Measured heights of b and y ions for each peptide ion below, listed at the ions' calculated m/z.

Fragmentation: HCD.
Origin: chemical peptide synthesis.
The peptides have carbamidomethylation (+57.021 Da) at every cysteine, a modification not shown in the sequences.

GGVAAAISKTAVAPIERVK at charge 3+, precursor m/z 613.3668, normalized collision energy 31
147.113|350 [y1]
214.119|470 [b3]
246.181|30 [y2]
285.156|250 [b4]
356.193|150 [b5]
371.235|710 [y6++]
378.224|20 [b9++]
402.282|60 [y3]
406.753|190 [y7++]
427.230|180 [b6]
456.287|20 [y8++]
464.267|40 [b11++]
513.801|20 [b12++]
531.325|160 [y4]
540.314|140 [b7]
542.330|130 [y10++]
549.319|30 [b13++]
606.377|80 [y11++]
644.409|120 [y5]
649.893|170 [y12++]
706.435|290 [y13++]
741.462|1000 [y6]
741.954|340 [y14++]
777.472|430 [y15++]
812.499|400 [y7]
812.991|380 [y16++]
911.567|140 [y8]
927.526|140 [b11]
982.604|90 [y9]
1026.594|70 [b12]
1083.652|140 [y10]
1097.631|50 [b13]
1211.747|20 [y11]
1298.779|20 [y12]

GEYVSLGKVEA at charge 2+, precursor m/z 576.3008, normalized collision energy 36
187.071|880 [b2]
219.098|70 [y2]
318.166|120 [y3]
350.135|1000 [b3]
446.261|200 [y4]
449.203|80 [b4]
503.282|650 [y5]
536.235|40 [b5]
616.366|220 [y6]
703.398|670 [y7]
802.467|190 [y8]
834.436|30 [b8]
933.504|110 [b9]
965.530|40 [y9]

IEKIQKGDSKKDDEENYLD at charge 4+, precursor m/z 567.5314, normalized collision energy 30
134.045|760 [y1]
243.134|460 [b2]
247.129|280 [y2]
370.737|40 [b6++]
371.229|130 [b3]
456.761|100 [b8++]
484.313|170 [b4]
538.949|90 [b14+++]
564.325|30 [b10++]
581.964|200 [b15+++]
612.372|80 [b5]
619.978|1000 [b16+++]
628.372|30 [b11++]
674.332|360 [b17+++]
685.886|30 [b12++]
740.466|40 [b6]
743.399|80 [b13++]
807.920|120 [b14++]
872.442|270 [b15++]
912.515|80 [b8]
929.463|710 [b16++]
1010.995|100 [b17++]